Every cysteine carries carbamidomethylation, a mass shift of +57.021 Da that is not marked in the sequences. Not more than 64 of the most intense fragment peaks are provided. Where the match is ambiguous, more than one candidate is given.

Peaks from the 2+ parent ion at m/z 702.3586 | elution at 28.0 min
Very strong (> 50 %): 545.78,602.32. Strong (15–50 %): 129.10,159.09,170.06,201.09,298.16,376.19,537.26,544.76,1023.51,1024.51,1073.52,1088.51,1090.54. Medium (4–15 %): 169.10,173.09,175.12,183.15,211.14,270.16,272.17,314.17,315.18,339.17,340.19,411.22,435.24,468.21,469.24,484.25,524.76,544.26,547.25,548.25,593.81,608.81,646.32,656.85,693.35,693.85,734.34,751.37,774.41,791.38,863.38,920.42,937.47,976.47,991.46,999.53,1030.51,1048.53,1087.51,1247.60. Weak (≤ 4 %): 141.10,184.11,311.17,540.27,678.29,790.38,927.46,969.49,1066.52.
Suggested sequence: AEIPIECRYPR
Confidence: confident, 99%
Alternatives: none in contention
Calculated monoisotopic mass: 1402.7027 Da; Mass error: -0.1 ppm; Residues the ladder does not order: A1-E2, I5-E6, C7-R8
Fragment matches: {"a2": 173.09, "y1": 175.12, "int(IP-CO)": 183.15, "b2": 201.09, "int(IP)": 211.14, "y2": 272.17, "b3": 314.17, "int(EIP)": 340.19, "y5(2+)": 376.19, "b4": 411.22, "y3": 435.24, "y8-NH3(2+)": 537.26, "y8(2+)": 545.78, "y9-NH3(2+)": 593.81, "y9(2+)": 602.32, "p-H2O(2+)": 693.35, "p-NH3(2+)": 693.85, "y5-NH3": 734.34, "y5": 751.37, "y6-NH3": 863.38, "b8": 969.49, "y7-NH3": 976.47, "y8-NH3": 1073.52, "y8": 1090.54}

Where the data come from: The sample: run type: standard. Ions fragmented via HCD. Source: synthetic peptides.